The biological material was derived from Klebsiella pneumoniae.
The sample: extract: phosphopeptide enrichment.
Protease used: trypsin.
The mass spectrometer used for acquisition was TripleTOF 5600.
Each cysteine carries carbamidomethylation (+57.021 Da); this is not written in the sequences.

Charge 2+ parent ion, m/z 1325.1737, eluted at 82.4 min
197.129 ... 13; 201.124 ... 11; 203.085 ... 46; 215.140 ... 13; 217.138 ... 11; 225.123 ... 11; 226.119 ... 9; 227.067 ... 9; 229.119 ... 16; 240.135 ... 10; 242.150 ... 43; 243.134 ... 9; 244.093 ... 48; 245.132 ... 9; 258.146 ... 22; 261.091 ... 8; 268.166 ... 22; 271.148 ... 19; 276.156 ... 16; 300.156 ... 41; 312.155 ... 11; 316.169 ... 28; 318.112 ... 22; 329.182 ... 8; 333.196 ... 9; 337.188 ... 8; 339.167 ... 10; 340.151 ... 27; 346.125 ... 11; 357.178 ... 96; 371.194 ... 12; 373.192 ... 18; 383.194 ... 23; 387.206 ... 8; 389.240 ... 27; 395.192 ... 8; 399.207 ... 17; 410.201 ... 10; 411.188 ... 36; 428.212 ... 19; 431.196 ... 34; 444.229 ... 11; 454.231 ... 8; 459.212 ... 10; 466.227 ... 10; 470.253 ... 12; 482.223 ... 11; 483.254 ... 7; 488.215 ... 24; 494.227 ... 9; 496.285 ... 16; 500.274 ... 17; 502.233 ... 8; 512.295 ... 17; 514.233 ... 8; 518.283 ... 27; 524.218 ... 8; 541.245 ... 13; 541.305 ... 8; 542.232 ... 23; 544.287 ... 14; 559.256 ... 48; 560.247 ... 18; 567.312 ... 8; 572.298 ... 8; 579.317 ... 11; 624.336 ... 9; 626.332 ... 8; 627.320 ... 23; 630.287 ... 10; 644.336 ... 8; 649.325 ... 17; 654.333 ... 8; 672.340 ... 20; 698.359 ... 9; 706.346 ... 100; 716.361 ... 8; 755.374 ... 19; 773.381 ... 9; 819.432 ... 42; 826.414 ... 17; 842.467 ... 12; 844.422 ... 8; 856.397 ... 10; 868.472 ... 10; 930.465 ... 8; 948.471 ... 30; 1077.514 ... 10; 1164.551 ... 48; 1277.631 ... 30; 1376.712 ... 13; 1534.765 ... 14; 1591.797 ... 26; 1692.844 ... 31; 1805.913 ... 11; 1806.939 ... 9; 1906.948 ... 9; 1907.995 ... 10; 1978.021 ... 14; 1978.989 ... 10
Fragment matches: 197.129 (internal TL-H2O); 201.124 (internal TV); 203.085 (b2); 215.140 (internal TL); 217.138 (internal ML-CO); 225.123 (internal EI-H2O); 229.119 (internal DI); 242.150 (internal LQ); 243.134 (internal EI); 244.093 (internal QD); 245.132 (internal ML); 258.146 (y2-H2O); 261.091 (internal ME); 276.156 (y2); 300.156 (internal DIA); 316.169 (b3); 318.112 (internal GME); 329.182 (internal LTGG); 346.125 (internal SEE); 357.178 (internal LQD); 373.192 (internal MLQ); 389.240 (y3); 428.212 (internal QDIA); 431.196 (internal EIGM); 444.229 (b4); 459.212 (internal ISEE); 488.215 (internal MLQD); 500.274 (y4-H2O); 518.283 (y4); 541.245 (b5-H2O); 542.232 (b5-NH3); 559.256 (b5); 649.325 (y5); 654.333 (b6-H2O); 672.340 (b6); 706.346 (y6); 819.432 (y7); 826.414 (b8-H2O); 844.422 (b8); 930.465 (y8-H2O); 948.471 (y8); 1077.514 (y9); 1164.551 (y10); 1277.631 (y11); 1376.712 (y12); 1534.765 (y14); 1591.797 (y15); 1692.844 (y16); 1805.913 (y17); 1978.021 (y19)
Assignment: AMLQDIATLTGGTVISEEIGMELEK, probability 0.98
PTMs: none | Molecular formula: C113H193N27O41S2 | Error: +1.5 ppm | Intensity explained: 67% | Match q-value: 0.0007 | Observed mass: 2648.333 Da | Residues whose order the peaks leave open: A1-M2, A7-T8, G12-T13, E24-K25